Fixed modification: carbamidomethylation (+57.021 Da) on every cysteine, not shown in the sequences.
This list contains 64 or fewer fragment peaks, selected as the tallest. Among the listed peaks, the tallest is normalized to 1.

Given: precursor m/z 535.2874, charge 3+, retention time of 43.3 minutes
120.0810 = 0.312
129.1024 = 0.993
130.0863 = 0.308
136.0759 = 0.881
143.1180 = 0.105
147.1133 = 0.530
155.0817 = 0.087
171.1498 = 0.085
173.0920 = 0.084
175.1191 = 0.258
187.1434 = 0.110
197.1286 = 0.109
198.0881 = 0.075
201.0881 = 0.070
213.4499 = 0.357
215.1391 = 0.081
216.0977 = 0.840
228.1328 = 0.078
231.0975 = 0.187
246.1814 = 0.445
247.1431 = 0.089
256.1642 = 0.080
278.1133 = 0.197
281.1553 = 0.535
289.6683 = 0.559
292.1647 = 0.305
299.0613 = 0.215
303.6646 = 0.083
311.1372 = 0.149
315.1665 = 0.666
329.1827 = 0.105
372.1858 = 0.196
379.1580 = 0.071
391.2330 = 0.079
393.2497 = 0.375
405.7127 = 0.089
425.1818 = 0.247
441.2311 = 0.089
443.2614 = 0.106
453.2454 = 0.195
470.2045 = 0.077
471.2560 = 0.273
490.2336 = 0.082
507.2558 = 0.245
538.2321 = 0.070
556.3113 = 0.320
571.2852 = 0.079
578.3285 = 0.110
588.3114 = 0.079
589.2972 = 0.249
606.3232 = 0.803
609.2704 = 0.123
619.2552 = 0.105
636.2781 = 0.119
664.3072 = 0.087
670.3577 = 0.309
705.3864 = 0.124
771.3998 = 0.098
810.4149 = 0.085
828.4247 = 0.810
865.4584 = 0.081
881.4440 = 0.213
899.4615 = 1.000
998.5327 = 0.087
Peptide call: YKSQVVAGTNYFVK (almost certain, 99%)
Share of listed intensity explained: 73%; Bonds covered: 11 of 13; Residues the ladder does not order: Y1-K2, S3-Q4
Ions assigned: 147.1133 y1 | 246.1814 y2 | 393.2497 y3 | 197.1286 y3 2+ | 556.3113 y4 | 670.3577 y5 | 771.3998 y6 | 828.4247 y7 | 899.4615 y8 | 998.5327 y9 | 292.1647 b2 | 507.2558 b4 | 606.3232 b5 | 303.6646 b5 2+ | 705.3864 b6 | 129.1024 y1-H2O | 130.0863 y1-NH3 | 810.4149 y7-H2O | 405.7127 y7-H2O 2+ | 881.4440 y8-H2O | 441.2311 y8-H2O 2+ | 490.2336 b4-NH3 | 588.3114 b5-H2O | 589.2972 b5-NH3 | 578.3285 a5 | 198.0881 internal SQ-H2O | 216.0977 internal SQ | 228.1328 internal QV | 247.1431 internal FV | 278.1133 internal NY | 311.1372 internal YF | 315.1665 internal SQV | 329.1827 internal VAGT | 379.1580 internal TNY | 425.1818 internal NYF | 443.2614 internal KSQV | 120.0810 immonium F | 136.0759 immonium Y

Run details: organism=Dreissena polymorpha. The digest was prepared with trypsin. The instrument was Q Exactive.